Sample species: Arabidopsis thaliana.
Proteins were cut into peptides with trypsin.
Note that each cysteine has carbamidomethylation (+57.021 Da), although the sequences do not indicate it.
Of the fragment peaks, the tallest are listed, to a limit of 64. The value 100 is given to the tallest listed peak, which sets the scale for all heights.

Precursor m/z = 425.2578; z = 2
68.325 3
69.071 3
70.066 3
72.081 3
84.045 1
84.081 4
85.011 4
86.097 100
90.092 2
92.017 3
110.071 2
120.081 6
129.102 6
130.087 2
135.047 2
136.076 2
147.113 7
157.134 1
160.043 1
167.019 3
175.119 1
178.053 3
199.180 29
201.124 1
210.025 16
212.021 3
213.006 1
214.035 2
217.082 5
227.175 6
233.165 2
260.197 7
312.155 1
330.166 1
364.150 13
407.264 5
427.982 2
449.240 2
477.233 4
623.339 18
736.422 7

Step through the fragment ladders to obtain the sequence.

Converting the precursor at m/z 425.2578 (2+) to neutral mass gives 848.501 Da.

From the C-terminus, the y series, with water plus one proton (19.018) as its origin:
y1 147.113: +128.095 = K
y2 260.197: +113.084 = L/I
y3 407.264: +147.067 = F
y5 623.339: +216.075 = a gap that fits D + T, or E + S (order open)
y6 736.422: +113.083 = L/I
Interval from the last y ion to the full peptide (MH+): 113.09 = L/I

Sequence with mass gaps: LL(216.075 Da)FLK. Leu and Ile weigh the same, so both are written L.

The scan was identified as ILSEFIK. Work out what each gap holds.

216.075 Da is SE, whose residues add up to 216.075.
Whole peptide: calculated 848.501 Da, measured 848.501.

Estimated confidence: 95%
Fragment assignments: 84.05 [immonium E-H2O]; 84.08 [immonium K-NH3]; 86.10 [immonium L/I]; 120.08 [immonium F]; 129.10 [y1-H2O+]; 130.09 [y1-NH3+]; 147.11 [y1+]; 199.18 [a2+]; 201.12 [internal LS]; 217.08 [internal SE]; 227.18 [b2+]; 260.20 [y2+]; 312.16 [internal LSE-H2O]; 330.17 [internal LSE]; 364.15 [internal SEF]; 407.26 [y3+]; 477.23 [internal LSEF]; 623.34 [y5+]; 736.42 [y6+]